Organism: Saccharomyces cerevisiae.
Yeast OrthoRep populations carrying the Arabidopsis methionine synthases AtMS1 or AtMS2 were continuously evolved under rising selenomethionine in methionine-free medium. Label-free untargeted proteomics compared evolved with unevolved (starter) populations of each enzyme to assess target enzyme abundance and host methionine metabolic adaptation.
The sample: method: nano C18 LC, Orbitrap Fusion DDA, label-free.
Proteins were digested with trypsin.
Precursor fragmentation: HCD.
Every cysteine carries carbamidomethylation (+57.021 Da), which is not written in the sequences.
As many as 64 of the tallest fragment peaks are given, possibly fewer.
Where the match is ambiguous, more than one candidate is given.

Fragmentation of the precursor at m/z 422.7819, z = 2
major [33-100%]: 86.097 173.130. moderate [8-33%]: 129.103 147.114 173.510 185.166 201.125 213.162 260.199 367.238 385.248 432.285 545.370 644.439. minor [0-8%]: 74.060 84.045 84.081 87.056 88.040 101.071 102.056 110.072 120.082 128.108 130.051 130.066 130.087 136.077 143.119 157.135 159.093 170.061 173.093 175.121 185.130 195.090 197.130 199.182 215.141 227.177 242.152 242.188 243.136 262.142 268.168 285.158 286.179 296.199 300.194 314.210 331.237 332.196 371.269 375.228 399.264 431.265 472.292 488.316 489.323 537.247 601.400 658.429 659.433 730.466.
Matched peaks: a2 (173.130) | imm(L/I) (86.097) | y6 (644.439) | b2 (201.125) | y5 (545.370) | y4 (432.285) | y1 (147.114) | y1-H2O (129.103) | y2 (260.199) | int(VITA) (385.248) | int(LV-CO) (185.166) | int(LV) (213.162) | int(ITA-H2O) (268.168) | y3 (331.237) | imm(K-NH3) (84.081) | int(IT) (215.141) | y1-NH3 (130.087) | int(AL-CO) (157.135) | int(ITA) (286.179) | y3-NH3 (314.210) | int(TA) (173.093) | b3 (300.194) | int(IT-H2O) (197.130) | int(AL) (185.130) | int(ITAL) (399.264) | imm(T) (74.060) | y2-H2O (242.188)
ID: SLVITALK
Estimated probability: 99%
Modifications: none
Error: +7.4 ppm
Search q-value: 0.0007
Protein: Large ribosomal subunit protein uL11A (RPL12A, P0CX53)
Residues: 79-86
Protein's organism: Saccharomyces cerevisiae
Neutral mass: 843.549 Da
Specificity: one end was not made by the enzyme